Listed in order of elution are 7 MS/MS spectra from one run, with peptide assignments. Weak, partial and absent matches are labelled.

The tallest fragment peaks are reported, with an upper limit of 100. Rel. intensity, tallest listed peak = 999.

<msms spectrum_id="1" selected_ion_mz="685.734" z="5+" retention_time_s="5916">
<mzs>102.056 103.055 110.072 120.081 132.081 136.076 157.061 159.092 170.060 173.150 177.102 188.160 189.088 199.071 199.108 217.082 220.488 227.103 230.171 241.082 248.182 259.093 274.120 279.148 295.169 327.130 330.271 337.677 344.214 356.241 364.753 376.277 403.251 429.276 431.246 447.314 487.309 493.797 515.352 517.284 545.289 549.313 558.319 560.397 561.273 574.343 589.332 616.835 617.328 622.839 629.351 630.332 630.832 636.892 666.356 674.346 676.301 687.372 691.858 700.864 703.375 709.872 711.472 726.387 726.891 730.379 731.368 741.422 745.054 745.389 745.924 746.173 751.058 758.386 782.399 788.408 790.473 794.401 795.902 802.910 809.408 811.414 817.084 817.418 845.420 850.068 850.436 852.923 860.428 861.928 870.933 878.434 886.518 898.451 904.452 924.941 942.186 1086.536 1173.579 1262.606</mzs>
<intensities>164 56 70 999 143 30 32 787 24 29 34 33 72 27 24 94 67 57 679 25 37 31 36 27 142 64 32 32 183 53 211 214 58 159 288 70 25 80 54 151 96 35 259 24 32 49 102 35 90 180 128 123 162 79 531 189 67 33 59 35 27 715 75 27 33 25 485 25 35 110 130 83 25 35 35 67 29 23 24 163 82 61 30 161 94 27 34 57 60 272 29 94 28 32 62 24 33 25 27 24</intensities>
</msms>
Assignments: y1 +K[TMT6plex] at 376.277; y4 2+ +PVR at 364.753; y5 2+ +E at 429.276; y6 2+ +E at 493.797; y7 2+ +E at 558.319; y8 2+ +E at 622.839; y9 2+ +S at 666.356; y10 2+ +S at 709.872; y11 2+ +W at 802.910; y12 2+ +D at 860.428; b1 +[TMT6plex]-N at 344.214; b2 +S at 431.246; b3 +W at 617.328; b4 +G at 674.346; b5 +G at 731.368; b6 +F at 878.434; b9 2+ +SEK[TMT6plex] at 726.387; y2-NH3 at 515.352; y4-NH3 at 711.472; y4-NH3 2+ at 356.241; y7-H2O 2+ at 549.313; y10-H2O 2+ at 700.864; y11-NH3 2+ at 794.401; b12-H3PO4 2+ at 861.928; a2 at 403.251; a3 at 589.332; a5 at 703.375; int. SE-CO at 189.088; int. SE-H2O at 199.071; int. EP-CO at 199.108; int. SE at 217.082; int. EP at 227.103; int. EE-H2O at 241.082; int. EE at 259.093; int. SW at 274.120; int. EK[TMT6plex] at 487.309; int. SEK[TMT6plex] at 574.343; immonium E at 102.056; immonium F at 120.081; immonium W at 159.092; tag ion at 230.171; b9 2+ iso1 at 726.891
Interpretation: [TMT6plex]-NSWGGFSEK[TMT6plex]SS[Phospho]DWSSEEEEPVRK[TMT6plex] (confidence 55%); or [TMT6plex]-NSWGGFSEK[TMT6plex]S[Phospho]SDWSSEEEEPVRK[TMT6plex] (confidence 35%); or [TMT6plex]-NSWGGFS[Phospho]EK[TMT6plex]SSDWSSEEEEPVRK[TMT6plex] (confidence 10%)
Same sequence; the site is what is uncertain.
Protein: Atlastin-1 (Atl1, Q8BH66); Taxon: Mus musculus

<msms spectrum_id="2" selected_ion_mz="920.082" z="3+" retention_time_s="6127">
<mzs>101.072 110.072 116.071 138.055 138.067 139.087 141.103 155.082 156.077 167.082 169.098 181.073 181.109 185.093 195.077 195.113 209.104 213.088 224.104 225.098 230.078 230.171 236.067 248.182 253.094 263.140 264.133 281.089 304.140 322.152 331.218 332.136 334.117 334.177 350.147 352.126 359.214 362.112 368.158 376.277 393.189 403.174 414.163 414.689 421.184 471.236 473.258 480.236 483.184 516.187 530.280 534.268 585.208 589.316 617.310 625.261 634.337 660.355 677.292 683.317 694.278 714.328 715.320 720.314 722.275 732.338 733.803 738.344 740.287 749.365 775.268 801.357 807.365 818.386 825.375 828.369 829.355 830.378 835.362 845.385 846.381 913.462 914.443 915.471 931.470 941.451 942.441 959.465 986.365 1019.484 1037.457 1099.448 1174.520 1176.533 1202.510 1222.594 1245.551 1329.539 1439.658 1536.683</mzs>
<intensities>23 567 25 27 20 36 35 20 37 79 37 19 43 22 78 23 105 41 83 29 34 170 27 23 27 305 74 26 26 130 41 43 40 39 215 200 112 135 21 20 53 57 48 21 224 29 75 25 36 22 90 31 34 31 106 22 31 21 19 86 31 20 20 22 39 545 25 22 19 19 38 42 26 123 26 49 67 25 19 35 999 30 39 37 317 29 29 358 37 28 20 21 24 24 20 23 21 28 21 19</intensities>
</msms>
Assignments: y2 +PF at 263.140; y3 +A at 334.177; y4 +H at 471.236; y6 +PD at 683.317; b1 +[TMT6plex]-E at 359.214; b2 +N at 473.258; b3 +G at 530.280; b4 +S at 617.310; b5 +D at 732.338; b6 +N at 846.381; b7 +L at 959.465; b5-H2O at 714.328; b6-H2O at 828.369; b6-NH3 at 829.355; b7-H2O at 941.451; b7-NH3 at 942.441; b10-H2O at 1222.594; a1 at 331.218; a4 at 589.316; a6 at 818.386; a7 at 931.470; int. AP-CO at 141.103; int. PG at 155.082; int. PS-H2O at 167.082; int. AP at 169.098; int. HA-CO at 181.109; int. PS at 185.093; int. PP at 195.113; int. HA at 209.104; int. PD at 213.088; int. DH-CO at 225.098; int. DN at 230.078; int. DH at 253.094; int. PDH at 350.147; int. PGSGD at 414.163; int. PDHA at 421.184; immonium Q at 101.072; immonium H at 110.072; tag ion at 230.171
Interpretation: [TMT6plex]-ENGSDNLPPSPGSGDQT[Phospho]LPDHAPF (confidence 45%); or [TMT6plex]-ENGSDNLPPS[Phospho]PGSGDQTLPDHAPF (confidence 25%); or [TMT6plex]-ENGSDNLPPSPGS[Phospho]GDQTLPDHAPF (confidence 15%)
Same sequence; the site is what is uncertain.
Protein: Tumor protein D54 (Tpd52l2, Q9CYZ2); Taxon: Mus musculus

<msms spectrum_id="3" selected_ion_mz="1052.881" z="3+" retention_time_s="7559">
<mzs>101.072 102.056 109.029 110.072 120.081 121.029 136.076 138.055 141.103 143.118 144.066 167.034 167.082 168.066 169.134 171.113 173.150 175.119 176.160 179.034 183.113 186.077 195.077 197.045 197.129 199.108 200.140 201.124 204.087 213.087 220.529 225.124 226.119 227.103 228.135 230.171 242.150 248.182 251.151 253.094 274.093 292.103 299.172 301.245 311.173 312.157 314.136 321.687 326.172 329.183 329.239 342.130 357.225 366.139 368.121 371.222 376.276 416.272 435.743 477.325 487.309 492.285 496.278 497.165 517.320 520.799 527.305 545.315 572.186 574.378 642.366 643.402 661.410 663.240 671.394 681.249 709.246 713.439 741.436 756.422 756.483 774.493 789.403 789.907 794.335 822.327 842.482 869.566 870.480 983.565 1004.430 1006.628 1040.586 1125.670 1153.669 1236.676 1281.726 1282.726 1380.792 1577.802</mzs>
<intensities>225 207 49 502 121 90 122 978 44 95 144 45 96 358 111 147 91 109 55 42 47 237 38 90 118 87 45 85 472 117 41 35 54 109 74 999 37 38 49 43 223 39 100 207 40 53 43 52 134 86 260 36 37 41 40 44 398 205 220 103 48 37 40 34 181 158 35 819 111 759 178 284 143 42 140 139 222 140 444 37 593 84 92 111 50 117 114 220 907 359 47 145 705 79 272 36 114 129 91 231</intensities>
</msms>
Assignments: y1 +K[TMT6plex] at 376.276; y2 +T at 477.325; y3 +P at 574.378; b1 +[TMT6plex]-V at 329.239; b2 +S at 416.272; b3 +E at 545.315; b4 +P at 642.366; b5 +V at 741.436; b6 +E at 870.480; b7 +I at 983.565; b8 +G at 1040.586; b9 +I at 1153.669; b10 +Q at 1281.726; b11 +V at 1380.792; y4-H3PO4 at 643.402; y5-H3PO4 at 756.483; y6-H3PO4 at 869.566; y7-H3PO4 at 1006.628; y9-H3PO4 at 1236.676; y12-H3PO4 at 1577.802; y12-H3PO4 2+ at 789.403; b3-H2O at 527.305; a1 at 301.245; a3 at 517.320; a5 at 713.439; a6 at 842.482; a9 at 1125.670; int. IG-CO at 143.118; int. PV-CO at 169.134; int. IG at 171.113; int. VT-H2O at 183.113; int. PV at 197.129; int. TP at 199.108; int. QV-CO at 200.140; int. VT at 201.124; int. PD at 213.087; int. EP at 227.103; int. QV at 228.135; int. IQ at 242.150; int. HL at 251.151; int. DH at 253.094; int. GIQ at 299.172; int. QVT-H2O at 311.173; int. SEP at 314.136; int. EPV at 326.172; int. QVT at 329.183; int. PDE at 342.130; int. DDH at 368.121; int. PVEIG at 496.278; int. EDDH at 497.165; int. PDEDD at 572.186; int. PDEDDH at 709.246; immonium Q at 101.072; immonium E at 102.056; immonium H at 110.072; tag ion at 230.171; y12-H3PO4 2+ iso1 at 789.907; b10 iso1 at 1282.726
Interpretation: [TMT6plex]-VSEPVEIGIQVTPDEDDHLLS[Phospho]PTK[TMT6plex] (confidence 99%)
Mods: a TMT 6/10/11-plex tag on the N-terminus, phosphorylation on S21 and a TMT 6/10/11-plex tag on K24; Protein: B-cell lymphoma/leukemia 11B (Bcl11b, Q99PV8); Taxon: Mus musculus

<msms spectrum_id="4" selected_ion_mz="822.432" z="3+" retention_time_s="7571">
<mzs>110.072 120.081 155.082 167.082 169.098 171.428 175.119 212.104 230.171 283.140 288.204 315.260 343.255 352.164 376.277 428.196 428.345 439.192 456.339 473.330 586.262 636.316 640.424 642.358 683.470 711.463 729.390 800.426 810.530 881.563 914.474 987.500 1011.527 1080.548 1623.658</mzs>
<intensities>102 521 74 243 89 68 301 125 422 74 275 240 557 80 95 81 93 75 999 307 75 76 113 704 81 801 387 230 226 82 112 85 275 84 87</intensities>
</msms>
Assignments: y1 +R at 175.119; y2 +I at 288.204; y6 at 642.358; y7 +S at 729.390; y8 +A at 800.426; y9 +N at 914.474; y10 +P at 1011.527; b1 +[TMT6plex]-L at 343.255; b2 +I at 456.339; b4 +PS at 640.424; b5 +A at 711.463; b6 +V at 810.530; b7 +A at 881.563; y11-H3PO4 at 1080.548; a1 at 315.260; a2 at 428.345; a5 at 683.470; int. PG at 155.082; int. PN at 212.104; int. PNA at 283.140; immonium F at 120.081; tag ion at 230.171
Interpretation: [TMT6plex]-LIPSAVATGTFS[Phospho]PNASPGAEIR (confidence 80%); or [TMT6plex]-LIPSAVAT[Phospho]GTFSPNASPGAEIR (confidence 10%); or [TMT6plex]-LIPSAVATGT[Phospho]FSPNASPGAEIR (confidence 5%)
Same sequence; the site is what is uncertain.
Protein: Serine/threonine-protein kinase N1 (Pkn1, P70268); Taxon: Mus musculus

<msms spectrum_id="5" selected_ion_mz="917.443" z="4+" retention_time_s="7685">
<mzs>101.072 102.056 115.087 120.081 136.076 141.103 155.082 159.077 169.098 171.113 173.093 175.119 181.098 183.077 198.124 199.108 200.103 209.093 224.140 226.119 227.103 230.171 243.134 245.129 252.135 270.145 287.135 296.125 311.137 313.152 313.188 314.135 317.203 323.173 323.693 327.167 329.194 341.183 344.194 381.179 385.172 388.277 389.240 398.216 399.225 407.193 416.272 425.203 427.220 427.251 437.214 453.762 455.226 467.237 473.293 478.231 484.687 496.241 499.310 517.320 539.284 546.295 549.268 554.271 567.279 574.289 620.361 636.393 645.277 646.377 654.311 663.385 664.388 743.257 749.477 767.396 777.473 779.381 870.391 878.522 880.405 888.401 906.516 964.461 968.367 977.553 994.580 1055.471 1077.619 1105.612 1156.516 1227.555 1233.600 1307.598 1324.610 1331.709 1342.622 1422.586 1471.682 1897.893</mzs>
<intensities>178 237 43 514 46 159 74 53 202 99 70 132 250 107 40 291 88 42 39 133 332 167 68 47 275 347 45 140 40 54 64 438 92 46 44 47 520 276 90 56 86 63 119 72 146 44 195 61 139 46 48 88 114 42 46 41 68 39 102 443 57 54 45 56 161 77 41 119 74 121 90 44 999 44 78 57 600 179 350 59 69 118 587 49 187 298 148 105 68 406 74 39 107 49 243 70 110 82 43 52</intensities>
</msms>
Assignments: y1 +R at 175.119; y3 +PG at 329.194; y6 +SC[Carbamidomethyl]S[Phospho] at 743.257; y8 +PQ at 968.367; y8 2+ at 484.687; y13 at 1422.586; b1 +[TMT6plex]-S at 317.203; b2 +V at 416.272; b3 +T at 517.320; b4 +F at 664.388; b5 +I at 777.473; b6 +E at 906.516; b7 +A at 977.553; b8 +Q at 1105.612; b10 +PE at 1331.709; y4-H3PO4 at 398.216; y6-H3PO4 at 645.277; y8-H3PO4 at 870.391; y10-H3PO4 at 1055.471; y11-H3PO4 at 1156.516; y12-H3PO4 at 1227.555; y13-H3PO4 at 1324.610; y14-H3PO4 at 1471.682; y18-H3PO4 at 1897.893; b3-H2O at 499.310; b4-H2O at 646.377; a2 at 388.277; a4 at 636.393; a5 at 749.477; a6 at 878.522; a8 at 1077.619; int. AP-CO at 141.103; int. PG at 155.082; int. TG at 159.077; int. AP at 169.098; int. PT-CO at 171.113; int. TA at 173.093; int. PT-H2O at 181.098; int. QP-CO at 198.124; int. PT at 199.108; int. AQ at 200.103; int. PE-H2O at 209.093; int. QP at 226.119; int. PE at 227.103; int. IE at 243.134; int. FP at 245.129; int. PTA-H2O at 252.135; int. PTA at 270.145; int. TGQ at 287.135; int. PTD-H2O at 296.125; int. PQS at 313.152; int. PTD at 314.135; int. PATG at 327.167; int. PTAA at 341.183; int. APTD at 385.172; int. PEPT at 425.203; int. PTDI at 427.220; int. PATGQ at 455.226; int. PEPTA at 496.241; int. PTAAPT at 539.284; int. PEPTAA at 567.279; int. PTDIF at 574.289; immonium Q at 101.072; immonium E at 102.056; immonium F at 120.081; tag ion at 230.171
Interpretation: [TMT6plex]-SVTFIEAQPEPTAAPTDIFPATGQPQSC[Carbamidomethyl]S[Phospho]PGR (confidence 95%)
Mods: a TMT 6/10/11-plex tag on the N-terminus, carbamidomethylation on C28 and phosphorylation on S29; Protein: Protein unc-80 homolog (Unc80, Q8BLN6); Taxon: Mus musculus

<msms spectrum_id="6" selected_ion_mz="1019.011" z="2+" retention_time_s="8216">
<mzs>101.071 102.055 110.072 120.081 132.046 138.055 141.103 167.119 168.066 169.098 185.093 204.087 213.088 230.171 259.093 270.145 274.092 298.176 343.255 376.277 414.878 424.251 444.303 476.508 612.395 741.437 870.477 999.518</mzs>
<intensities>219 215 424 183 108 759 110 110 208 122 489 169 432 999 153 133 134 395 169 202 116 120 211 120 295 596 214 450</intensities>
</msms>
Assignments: b1 +[TMT6plex]-L at 343.255; b2 +T at 444.303; b4 +PA at 612.395; b5 +E at 741.437; b6 +E at 870.477; b7 +E at 999.518; y2-H3PO4 at 185.093; y3-H3PO4 at 298.176; int. TPA at 270.145; immonium Q at 101.071; immonium E at 102.055; tag ion at 230.171
Interpretation: [TMT6plex]-LTPAEEESNSLQLLS[Phospho]P (confidence 99%)
Mods: a TMT 6/10/11-plex tag on the N-terminus and phosphorylation on S15; Protein: Metaxin (Mtx3, D3YTP3); Taxon: Mus musculus

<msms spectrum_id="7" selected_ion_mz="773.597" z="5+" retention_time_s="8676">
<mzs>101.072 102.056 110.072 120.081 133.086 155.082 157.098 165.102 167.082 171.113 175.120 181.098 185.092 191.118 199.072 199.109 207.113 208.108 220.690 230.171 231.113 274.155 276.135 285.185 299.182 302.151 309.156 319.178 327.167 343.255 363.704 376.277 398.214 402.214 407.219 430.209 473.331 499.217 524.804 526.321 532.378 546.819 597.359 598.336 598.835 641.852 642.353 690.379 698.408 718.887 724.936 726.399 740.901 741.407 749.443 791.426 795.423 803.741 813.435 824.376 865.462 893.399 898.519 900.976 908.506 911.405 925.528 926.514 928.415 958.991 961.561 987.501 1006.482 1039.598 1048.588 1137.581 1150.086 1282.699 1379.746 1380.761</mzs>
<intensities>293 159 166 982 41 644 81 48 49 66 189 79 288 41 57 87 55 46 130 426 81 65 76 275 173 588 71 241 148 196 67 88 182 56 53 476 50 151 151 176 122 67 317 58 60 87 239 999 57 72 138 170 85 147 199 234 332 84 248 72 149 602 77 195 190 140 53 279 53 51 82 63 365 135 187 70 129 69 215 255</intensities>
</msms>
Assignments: y1 +R at 175.120; y2 +K[TMT6plex] at 532.378; y7 at 961.561; y8 +S at 1048.588; y8 2+ at 524.804; y9 2+ +F at 598.336; y10 +S at 1282.699; y10 2+ at 641.852; y11 +P at 1379.746; y11 2+ at 690.379; y12 2+ +T at 740.901; y13 2+ +T at 791.426; b1 +[TMT6plex]-L at 343.255; b6 at 824.376; b7 +S at 911.405; b9 +LI at 1137.581; b4-H3PO4 at 526.321; b5-H3PO4 at 597.359; b6-H3PO4 at 726.399; b7-H3PO4 at 813.435; b7-H2O at 893.399; b8-H3PO4 at 926.514; b8-H2O at 1006.482; b9-H3PO4 at 1039.598; int. PG at 155.082; int. PS-CO at 157.098; int. PS-H2O at 167.082; int. PT-CO at 171.113; int. PT-H2O at 181.098; int. PS at 185.092; int. PT at 199.109; int. FQ at 276.135; int. PGF at 302.151; int. QPT-H2O at 309.156; int. QPT at 327.167; int. PGFQ at 430.209; int. PTQGD at 499.217; immonium Q at 101.072; immonium E at 102.056; immonium F at 120.081; tag ion at 230.171; y9 2+ iso1 at 598.835; y12 2+ iso1 at 741.407; y11 iso1 at 1380.761
Interpretation: [TMT6plex]-LGGS[Phospho]AESLIPGFQPTQGDAFTTPSFSAGTAEK[TMT6plex]R (confidence 99%)
Mods: a TMT 6/10/11-plex tag on the N-terminus, phosphorylation on S4 and a TMT 6/10/11-plex tag on K32; Protein: AP2-associated protein kinase 1 (Aak1, Q3UHJ0); Taxon: Mus musculus

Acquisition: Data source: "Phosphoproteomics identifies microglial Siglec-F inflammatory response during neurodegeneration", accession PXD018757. The sample was taken from Mus musculus. Phosphoproteomics of mouse models of neurodegeneration (CK-p25, 5XFAD, Tau P301S) in hippocampus and cortex, compared with wild-type or control mice. TMT-multiplexed peptides were enriched for phosphotyrosine, MAPK/CDK substrate motifs or global phosphopeptides. Urea lysis, trypsin digestion, TMT 6/10-plex labelling, pTyr IP plus IMAC, pSer/pThr motif IP, high-pH fractionation, Fe-NTA; nanoLC-MS/MS on Q Exactive Plus/HF-X Orbitrap, HCD. Experimental condition: method: TMT labelled, phosphopeptide enrichment, LC-MS/MS. Enzyme: trypsin. The technique used to fragment the peptides was HCD.